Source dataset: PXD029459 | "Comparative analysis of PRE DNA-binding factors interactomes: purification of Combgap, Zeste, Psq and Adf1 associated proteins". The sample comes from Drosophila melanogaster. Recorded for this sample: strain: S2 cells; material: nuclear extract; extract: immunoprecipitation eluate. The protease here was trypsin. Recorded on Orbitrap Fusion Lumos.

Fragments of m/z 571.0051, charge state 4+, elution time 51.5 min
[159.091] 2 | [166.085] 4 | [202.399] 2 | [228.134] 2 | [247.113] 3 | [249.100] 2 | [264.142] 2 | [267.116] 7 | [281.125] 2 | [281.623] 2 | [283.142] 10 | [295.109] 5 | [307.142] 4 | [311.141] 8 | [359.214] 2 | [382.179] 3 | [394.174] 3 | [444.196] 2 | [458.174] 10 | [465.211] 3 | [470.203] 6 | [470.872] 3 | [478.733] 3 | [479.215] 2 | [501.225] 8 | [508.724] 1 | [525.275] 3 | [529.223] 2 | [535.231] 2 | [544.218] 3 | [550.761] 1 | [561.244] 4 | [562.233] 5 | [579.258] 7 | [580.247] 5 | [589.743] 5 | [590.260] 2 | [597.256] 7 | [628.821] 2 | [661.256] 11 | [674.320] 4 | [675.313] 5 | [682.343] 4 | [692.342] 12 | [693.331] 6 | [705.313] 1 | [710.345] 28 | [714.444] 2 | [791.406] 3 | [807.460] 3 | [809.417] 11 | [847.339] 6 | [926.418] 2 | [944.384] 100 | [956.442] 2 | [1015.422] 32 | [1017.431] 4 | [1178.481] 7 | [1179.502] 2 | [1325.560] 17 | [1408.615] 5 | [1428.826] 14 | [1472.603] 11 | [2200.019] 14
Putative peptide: QHETTLVM(+15.99)FYAPWC(+57.02)GHC(+57.02)K
P(correct): 0.99
Calculated mass: 2279.9915 Da; Error: -0.1 ppm; Matched intensity: 73%; Measured neutral mass: 2279.991 Da; Order not shown by the fragments: Q1-T5, C17-K18
Assigned peaks:
Imm-W	159.091
int(VM(+15.99))	247.113
b2-17	249.100
int(M(+15.99)F-28)	267.116
int(FY-28)	283.142
int(M(+15.99)F)	295.109
y2	307.142
int(FY)	311.141
y3	444.196
int(M(+15.99)FY)	458.174
b8^2	478.733
y4	501.225
b5-18	579.258
b5-17	580.247
y9^2	589.743
b5	597.256
y5	661.256
b6-18	692.342
b6-17	693.331
b6	710.345
b7-18	791.406
b7	809.417
y6	847.339
y7	944.384
b8	956.442
y8	1015.422
y9	1178.481
y10	1325.560
y11	1472.603